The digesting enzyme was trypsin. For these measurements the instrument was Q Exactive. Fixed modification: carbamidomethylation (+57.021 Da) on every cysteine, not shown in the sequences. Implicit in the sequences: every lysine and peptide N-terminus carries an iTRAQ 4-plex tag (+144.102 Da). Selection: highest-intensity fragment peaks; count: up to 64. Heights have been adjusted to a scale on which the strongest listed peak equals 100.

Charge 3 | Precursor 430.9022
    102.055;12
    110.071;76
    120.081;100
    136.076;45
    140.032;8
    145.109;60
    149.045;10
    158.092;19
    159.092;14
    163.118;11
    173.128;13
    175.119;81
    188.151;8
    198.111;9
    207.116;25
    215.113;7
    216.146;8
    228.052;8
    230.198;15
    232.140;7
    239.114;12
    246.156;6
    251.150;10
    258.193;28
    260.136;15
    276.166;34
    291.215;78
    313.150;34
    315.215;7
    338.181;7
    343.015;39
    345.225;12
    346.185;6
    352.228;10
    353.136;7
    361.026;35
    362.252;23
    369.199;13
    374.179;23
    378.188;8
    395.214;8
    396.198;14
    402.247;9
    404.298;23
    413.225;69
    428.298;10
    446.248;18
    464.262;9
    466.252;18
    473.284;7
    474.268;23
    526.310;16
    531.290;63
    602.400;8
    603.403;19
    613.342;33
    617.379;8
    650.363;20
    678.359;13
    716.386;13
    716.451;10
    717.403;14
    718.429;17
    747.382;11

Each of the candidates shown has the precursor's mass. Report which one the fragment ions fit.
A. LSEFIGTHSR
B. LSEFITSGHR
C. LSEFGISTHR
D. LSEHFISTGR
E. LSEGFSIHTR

E. In terms of matched b and y ions, the counts are 4 for A, 5 for B, 8 for C, 5 for D and 11 for E.

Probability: 99%
Labelled peaks: 175.119 (y1), 276.166 (y2), 413.225 (y3), 207.116 (y3²⁺), 526.310 (y4), 613.342 (y5), 258.193 (b1), 345.225 (b2), 474.268 (b3), 531.290 (b4), 678.359 (b5), 158.092 (y1-NH3), 395.214 (y3-H2O), 396.198 (y3-NH3), 198.111 (y3-H2O²⁺), 747.382 (b6-H2O), 230.198 (a1), 650.363 (a5), 239.114 (HT internal), 251.150 (IH internal), 338.181 (SIH internal), 102.055 (E immonium), 110.071 (H immonium), 120.081 (F immonium), 145.109 (tag ion)